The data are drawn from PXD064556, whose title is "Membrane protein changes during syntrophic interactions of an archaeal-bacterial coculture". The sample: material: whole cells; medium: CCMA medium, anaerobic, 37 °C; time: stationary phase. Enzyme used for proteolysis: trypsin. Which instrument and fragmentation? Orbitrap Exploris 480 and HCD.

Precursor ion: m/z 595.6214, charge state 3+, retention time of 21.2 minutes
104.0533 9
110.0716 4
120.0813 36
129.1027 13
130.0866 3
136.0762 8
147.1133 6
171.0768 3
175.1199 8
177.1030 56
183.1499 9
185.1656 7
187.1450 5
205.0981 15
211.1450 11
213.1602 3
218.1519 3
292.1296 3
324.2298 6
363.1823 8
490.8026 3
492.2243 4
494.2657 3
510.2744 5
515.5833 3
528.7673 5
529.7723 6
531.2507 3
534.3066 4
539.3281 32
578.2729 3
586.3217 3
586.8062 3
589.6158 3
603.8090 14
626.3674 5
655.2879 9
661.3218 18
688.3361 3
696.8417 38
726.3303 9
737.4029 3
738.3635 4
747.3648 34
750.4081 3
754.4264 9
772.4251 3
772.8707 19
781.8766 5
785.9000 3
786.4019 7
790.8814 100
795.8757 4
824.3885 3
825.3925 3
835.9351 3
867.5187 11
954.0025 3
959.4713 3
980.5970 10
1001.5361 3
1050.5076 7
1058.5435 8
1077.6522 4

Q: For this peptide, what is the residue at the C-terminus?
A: It is arginine (R).

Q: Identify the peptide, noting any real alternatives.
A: GFSTADRPQVAYEGMR [99%]

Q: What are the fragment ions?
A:
imm(M)	104.0533
imm(F)	120.0813
imm(Y)	136.0762
y1	175.1199
a2	177.1030
b2	205.0981
b3	292.1296
y3	363.1823
y4	492.2243
precursor-18^3+	589.6158
y10^2+	603.8090
y5	655.2879
y11^2+	661.3218
int. PQVAYE	688.3361
y12^2+	696.8417
y6	726.3303
y13-18^2+	738.3635
y13^2+	747.3648
y14-18^2+	781.8766
y14^2+	790.8814
y7	825.3925
y9	1050.5076

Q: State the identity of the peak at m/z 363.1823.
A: m/z 363.1823: y3, the last 3 residues (GMR), charge 1+.

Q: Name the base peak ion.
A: m/z: 790.8814 | Ion: y14^2+ | Description: the last 14 residues (STADRPQVAYEGMR), charge 2+